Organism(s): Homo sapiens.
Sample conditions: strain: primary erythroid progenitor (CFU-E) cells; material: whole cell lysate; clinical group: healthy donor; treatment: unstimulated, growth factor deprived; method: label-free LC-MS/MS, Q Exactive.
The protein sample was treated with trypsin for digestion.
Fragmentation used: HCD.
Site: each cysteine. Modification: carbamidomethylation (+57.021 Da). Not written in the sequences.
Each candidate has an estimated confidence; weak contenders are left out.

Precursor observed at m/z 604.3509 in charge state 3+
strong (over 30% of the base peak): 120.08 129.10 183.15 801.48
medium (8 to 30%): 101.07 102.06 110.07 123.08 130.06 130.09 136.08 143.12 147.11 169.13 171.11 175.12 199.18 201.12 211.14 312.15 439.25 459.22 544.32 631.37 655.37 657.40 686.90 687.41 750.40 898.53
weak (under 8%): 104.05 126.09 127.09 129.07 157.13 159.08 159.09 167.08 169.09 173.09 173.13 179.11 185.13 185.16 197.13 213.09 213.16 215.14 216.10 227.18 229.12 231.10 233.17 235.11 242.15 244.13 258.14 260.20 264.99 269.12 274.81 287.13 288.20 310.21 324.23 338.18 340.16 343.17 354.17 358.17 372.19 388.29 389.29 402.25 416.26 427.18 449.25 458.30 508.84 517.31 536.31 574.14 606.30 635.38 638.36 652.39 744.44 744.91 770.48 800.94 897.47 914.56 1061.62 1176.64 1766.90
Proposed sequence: PILDPVDFLGLQDKIK
Probability: 99%
Calculated mass: 1810.0240 Da
Cleavages seen: 12 of 15
From protein: NADPH:adrenodoxin oxidoreductase, mitochondrial (FDXR, P22570)
Organism: Homo sapiens
Precursor neutral mass: 1810.031 Da
Order taken from the database: P1-I2, G10-L11, Q12-D13
Annotation: 101.07 -> Q immonium, 120.08 -> F immonium, 129.10 -> y1-H2O, 130.09 -> y1-NH3, 143.12 -> LG-CO internal, 147.11 -> y1, 169.13 -> PV-CO internal, 171.11 -> LG internal, 183.15 -> a2, 197.13 -> PV internal, 199.18 -> IL-CO internal, 201.12 -> LD-CO internal, 211.14 -> b2, 213.09 -> DP internal, 227.18 -> IL internal, 229.12 -> LD internal, 242.15 -> LQ internal, 244.13 -> DK internal, 260.20 -> y2, 312.15 -> DPV internal, 324.23 -> b3, 372.19 -> QDK internal, 388.29 -> y3, 427.18 -> DPVD internal, 439.25 -> b4, 459.22 -> PVDF internal, 536.31 -> b5, 631.37 -> y5, 635.38 -> b6, 638.36 -> y11 2+, 686.90 -> y12 2+, 750.40 -> b7, 800.94 -> y14 2+, 801.48 -> y7, 897.47 -> b8, 914.56 -> y8, 1061.62 -> y9, 1176.64 -> y10